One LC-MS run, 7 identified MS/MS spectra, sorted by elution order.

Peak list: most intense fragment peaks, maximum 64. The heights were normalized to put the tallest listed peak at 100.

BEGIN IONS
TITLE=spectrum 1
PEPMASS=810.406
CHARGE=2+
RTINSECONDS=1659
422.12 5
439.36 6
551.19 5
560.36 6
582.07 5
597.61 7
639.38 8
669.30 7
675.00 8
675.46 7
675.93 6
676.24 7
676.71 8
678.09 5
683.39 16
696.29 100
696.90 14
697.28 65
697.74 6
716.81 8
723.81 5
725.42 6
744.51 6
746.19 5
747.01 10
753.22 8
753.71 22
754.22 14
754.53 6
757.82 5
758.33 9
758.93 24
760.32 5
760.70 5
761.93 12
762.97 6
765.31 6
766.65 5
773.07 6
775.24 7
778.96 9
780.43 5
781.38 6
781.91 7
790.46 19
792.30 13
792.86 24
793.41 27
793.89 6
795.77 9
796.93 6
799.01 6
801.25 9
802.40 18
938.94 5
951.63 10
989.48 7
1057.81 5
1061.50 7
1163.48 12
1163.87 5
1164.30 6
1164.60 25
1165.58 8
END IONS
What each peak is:
* 560.36 = y4
* 669.30 = b7
* 753.71 = y13^2
* 801.25 = parent-18^2
* 951.63 = y7
* 1163.48 = y9
Sequence: LGTANPDFEDEKKR (90%)
Bond coverage: 4 of 13 | Observed mass: 1618.797 Da

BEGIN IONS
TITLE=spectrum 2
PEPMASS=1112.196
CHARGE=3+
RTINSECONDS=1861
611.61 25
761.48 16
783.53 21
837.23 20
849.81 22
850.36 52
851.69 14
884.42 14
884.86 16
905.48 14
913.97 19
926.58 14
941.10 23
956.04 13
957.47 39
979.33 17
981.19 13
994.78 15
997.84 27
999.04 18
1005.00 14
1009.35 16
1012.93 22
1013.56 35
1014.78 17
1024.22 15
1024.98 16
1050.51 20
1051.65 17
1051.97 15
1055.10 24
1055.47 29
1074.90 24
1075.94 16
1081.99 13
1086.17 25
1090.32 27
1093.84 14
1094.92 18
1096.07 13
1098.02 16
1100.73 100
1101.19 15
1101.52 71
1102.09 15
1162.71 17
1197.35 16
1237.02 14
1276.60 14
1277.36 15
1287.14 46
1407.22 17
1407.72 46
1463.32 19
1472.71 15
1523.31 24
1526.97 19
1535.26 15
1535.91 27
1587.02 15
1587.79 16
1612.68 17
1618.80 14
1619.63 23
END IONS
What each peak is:
* 761.48 = y16^2
* 913.97 = y19^2
* 957.47 = y20^2
* 1276.60 = b11-17 or y14-17
* 1407.22 = y28^2 or b27-18^2
* 1407.72 = y15
* 1535.26 = y30^2
* 1618.80 = y17
Sequence: QHQQQLTGQMLQSHAPNNQNGSASTGSSAAQK (90%)
Bond coverage: 6 of 31 | Observed mass: 3333.566 Da

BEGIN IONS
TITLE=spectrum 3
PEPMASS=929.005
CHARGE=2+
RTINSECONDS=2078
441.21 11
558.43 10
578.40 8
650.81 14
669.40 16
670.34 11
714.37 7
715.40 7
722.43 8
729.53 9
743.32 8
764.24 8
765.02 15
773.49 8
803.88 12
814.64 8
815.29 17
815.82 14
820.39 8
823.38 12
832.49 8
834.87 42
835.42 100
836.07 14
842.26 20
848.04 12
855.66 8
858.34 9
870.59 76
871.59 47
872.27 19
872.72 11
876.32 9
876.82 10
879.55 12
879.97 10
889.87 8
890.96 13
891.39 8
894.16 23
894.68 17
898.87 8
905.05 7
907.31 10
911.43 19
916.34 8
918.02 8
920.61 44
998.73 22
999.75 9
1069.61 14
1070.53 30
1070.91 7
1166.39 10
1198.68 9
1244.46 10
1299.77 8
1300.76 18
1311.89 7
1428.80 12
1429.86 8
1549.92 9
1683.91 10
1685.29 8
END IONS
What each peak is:
* 558.43 = b5
* 773.49 = y6
* 870.59 = y7
* 871.59 = y7 iso1
* 879.55 = y15^2
* 998.73 = y8
* 999.75 = y8 iso1
* 1069.61 = y9
* 1198.68 = y10
* 1299.77 = y11
* 1428.80 = y12
* 1429.86 = y12 iso1
* 1549.92 = b14-18
Sequence: VTEVETEAKPLLKEDR (99%)
Bond coverage: 8 of 15 | Observed mass: 1855.995 Da

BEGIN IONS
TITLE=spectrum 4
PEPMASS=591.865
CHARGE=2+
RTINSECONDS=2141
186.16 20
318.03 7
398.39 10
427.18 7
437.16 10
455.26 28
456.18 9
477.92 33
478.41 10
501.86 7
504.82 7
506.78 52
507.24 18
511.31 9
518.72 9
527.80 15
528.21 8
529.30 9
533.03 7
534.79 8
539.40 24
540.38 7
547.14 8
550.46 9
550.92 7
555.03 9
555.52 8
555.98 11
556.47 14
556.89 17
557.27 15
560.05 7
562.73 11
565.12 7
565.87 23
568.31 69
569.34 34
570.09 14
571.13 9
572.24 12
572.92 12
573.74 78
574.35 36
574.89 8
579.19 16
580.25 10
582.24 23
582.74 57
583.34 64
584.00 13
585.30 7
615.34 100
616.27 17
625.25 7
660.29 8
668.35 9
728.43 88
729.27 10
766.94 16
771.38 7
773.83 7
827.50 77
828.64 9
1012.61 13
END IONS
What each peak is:
* 186.16 = y2-18
* 318.03 = y3
* 427.18 = a5
* 455.26 = b5
* 456.18 = b5 iso1
* 478.41 = y9^2
* 506.78 = y10^2
* 550.46 = b6-18
* 556.47 = y11^2
* 568.31 = b6
* 569.34 = b6 iso1
* 583.34 = parent-18^2
* 615.34 = y6
* 616.27 = y6 iso1
* 728.43 = y7
* 729.27 = y7 iso1
* 827.50 = y8
* 828.64 = y8 iso1
* 1012.61 = y10
Sequence: AVGKVLPSLNGK (99%)
Bond coverage: 7 of 11 | Observed mass: 1181.715 Da

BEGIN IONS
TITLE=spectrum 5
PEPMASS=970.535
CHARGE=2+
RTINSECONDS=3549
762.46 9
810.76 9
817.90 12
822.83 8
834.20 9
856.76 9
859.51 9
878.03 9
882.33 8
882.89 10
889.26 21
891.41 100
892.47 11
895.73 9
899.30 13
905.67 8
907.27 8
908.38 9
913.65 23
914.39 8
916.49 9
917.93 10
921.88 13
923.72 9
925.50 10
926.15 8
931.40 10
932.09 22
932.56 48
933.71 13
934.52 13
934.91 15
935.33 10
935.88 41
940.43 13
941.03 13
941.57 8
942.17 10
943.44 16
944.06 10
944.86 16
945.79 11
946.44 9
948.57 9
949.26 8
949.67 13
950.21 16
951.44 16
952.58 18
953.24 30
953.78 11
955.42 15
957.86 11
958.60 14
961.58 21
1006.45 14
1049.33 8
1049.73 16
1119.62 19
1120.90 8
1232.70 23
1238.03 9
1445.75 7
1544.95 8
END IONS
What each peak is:
* 822.83 = y16^2
* 891.41 = y9
* 892.47 = y9 iso1
* 934.52 = b9
* 961.58 = parent-18^2
* 1006.45 = y10
* 1049.73 = b10
* 1119.62 = y11
* 1232.70 = y12
* 1445.75 = y14
* 1544.95 = y15
Sequence: KPAVVNVIIDPFAGAESGR (90%)
Bond coverage: 7 of 18 | Observed mass: 1939.055 Da

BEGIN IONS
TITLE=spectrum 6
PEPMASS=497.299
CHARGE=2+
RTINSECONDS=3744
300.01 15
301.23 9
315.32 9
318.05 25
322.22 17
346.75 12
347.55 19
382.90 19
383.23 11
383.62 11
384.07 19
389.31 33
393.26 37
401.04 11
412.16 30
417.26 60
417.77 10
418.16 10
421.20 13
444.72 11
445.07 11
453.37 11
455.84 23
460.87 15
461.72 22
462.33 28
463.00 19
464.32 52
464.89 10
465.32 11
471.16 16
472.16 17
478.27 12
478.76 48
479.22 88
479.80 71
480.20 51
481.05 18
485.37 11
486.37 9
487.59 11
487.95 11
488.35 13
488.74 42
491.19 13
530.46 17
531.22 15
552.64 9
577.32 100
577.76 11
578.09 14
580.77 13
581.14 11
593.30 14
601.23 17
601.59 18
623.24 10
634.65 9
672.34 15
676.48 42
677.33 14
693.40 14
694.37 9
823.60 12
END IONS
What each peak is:
* 322.22 = y2
* 393.26 = y3
* 412.16 = y7^2
* 417.26 = b4
* 464.32 = y4
* 488.35 = parent-18^2
* 530.46 = b5
* 577.32 = y5
* 676.48 = y6
* 677.33 = y6 iso1
* 823.60 = y7
Sequence: IGFVIAAFR (99%)
Bond coverage: 6 of 8 | Observed mass: 992.583 Da

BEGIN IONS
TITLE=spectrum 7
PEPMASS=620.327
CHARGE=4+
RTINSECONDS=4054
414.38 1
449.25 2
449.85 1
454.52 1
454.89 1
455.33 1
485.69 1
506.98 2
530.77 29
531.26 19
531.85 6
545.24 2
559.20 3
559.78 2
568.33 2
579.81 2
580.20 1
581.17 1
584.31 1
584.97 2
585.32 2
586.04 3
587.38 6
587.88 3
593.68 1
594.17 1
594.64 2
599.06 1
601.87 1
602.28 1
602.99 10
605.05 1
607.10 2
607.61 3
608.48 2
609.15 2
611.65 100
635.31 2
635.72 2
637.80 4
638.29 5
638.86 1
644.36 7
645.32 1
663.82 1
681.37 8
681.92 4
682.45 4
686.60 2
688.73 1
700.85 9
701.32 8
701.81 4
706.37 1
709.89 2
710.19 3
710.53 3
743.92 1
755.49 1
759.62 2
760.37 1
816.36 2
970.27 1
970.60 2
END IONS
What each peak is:
* 530.77 = y9^2
* 587.38 = y10^2
* 602.99 = b11^2
* 637.80 = y11^2
* 644.36 = b12-18^2
* 681.37 = y12^2
* 700.85 = b13-18^2
Sequence: VPIIC(cam)TGNDFSTLYAPLIRDGR (90%)
Bond coverage: 4 of 21 | Observed mass: 2477.279 Da

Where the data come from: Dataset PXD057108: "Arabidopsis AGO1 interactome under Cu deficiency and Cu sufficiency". Origin (species): Arabidopsis thaliana. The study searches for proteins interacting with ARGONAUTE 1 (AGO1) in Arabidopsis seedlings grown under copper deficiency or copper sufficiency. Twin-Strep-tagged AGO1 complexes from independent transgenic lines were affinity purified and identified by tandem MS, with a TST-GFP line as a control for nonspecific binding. The sample: strain: Col-0; material: seedlings; time: 12 days growth; extract: Strep-Tactin affinity purification of TST-AGO1 complexes. Digestion enzyme: trypsin. MS instrument: Orbitrap Fusion | fragmentation: CID. Fragments were measured at unit resolution, so match them within 0.5 m/z.